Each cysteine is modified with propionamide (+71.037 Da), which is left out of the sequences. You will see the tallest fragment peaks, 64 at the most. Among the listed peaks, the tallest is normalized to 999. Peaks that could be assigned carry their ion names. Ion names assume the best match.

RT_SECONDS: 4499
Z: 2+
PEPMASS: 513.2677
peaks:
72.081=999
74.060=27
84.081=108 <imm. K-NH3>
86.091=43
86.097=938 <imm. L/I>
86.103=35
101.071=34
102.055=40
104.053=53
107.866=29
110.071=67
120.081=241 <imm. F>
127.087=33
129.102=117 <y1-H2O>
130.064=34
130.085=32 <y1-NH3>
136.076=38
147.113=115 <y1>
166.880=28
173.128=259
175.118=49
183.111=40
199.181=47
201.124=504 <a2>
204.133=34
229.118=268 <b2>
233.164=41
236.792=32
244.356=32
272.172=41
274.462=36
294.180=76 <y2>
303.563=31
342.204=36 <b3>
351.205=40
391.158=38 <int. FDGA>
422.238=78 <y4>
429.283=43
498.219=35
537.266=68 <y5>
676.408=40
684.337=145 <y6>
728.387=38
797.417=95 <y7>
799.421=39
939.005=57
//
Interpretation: DLIFDGAFK
Match probability: 0.99
Other candidates: none close
PTMs: none; Formula: C49H72N10O14; Mass error: -2.0 ppm; Cleavages seen: 6 of 8; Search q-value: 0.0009; Source protein: Plexin B1 (PLXNB1, E1B7F6); Species: Bos taurus; Measured neutral mass: 1024.521 Da; Order taken from the database: D1-L2, G6-A7

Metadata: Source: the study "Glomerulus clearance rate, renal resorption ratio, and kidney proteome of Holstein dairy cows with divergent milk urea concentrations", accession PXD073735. Sample origin: Bos taurus. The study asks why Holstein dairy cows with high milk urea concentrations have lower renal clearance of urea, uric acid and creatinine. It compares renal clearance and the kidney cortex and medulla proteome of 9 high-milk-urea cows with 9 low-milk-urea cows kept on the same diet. Sample details: strain: German Holstein; material: kidney cortex and medulla; medium: total mixed ration, 15% crude protein. Digestion: trypsin. The peptides were measured on Q Exactive HF.